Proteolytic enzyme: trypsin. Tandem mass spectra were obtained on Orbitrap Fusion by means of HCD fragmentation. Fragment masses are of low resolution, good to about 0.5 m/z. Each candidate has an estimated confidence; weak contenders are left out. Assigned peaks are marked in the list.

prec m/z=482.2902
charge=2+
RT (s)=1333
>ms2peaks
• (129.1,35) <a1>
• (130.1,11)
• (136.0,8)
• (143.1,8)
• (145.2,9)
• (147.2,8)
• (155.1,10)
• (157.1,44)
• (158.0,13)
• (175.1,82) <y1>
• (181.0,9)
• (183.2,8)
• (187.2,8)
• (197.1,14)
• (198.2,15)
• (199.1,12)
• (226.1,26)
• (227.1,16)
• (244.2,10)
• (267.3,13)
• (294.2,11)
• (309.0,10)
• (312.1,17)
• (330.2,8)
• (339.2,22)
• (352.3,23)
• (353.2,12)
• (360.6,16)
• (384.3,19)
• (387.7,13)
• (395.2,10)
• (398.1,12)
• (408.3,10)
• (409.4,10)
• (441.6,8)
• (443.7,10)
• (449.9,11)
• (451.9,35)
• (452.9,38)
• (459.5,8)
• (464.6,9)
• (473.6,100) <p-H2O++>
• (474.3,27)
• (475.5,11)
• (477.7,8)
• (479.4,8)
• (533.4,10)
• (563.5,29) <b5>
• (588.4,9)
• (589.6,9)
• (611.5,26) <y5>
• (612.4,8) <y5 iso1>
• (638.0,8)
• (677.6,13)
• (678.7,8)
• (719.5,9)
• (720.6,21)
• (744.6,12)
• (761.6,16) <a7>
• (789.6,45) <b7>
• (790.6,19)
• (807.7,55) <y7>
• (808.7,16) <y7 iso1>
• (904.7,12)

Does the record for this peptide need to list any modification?
No modification to report.

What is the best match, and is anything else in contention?
1) RPVPLPER, probability 0.99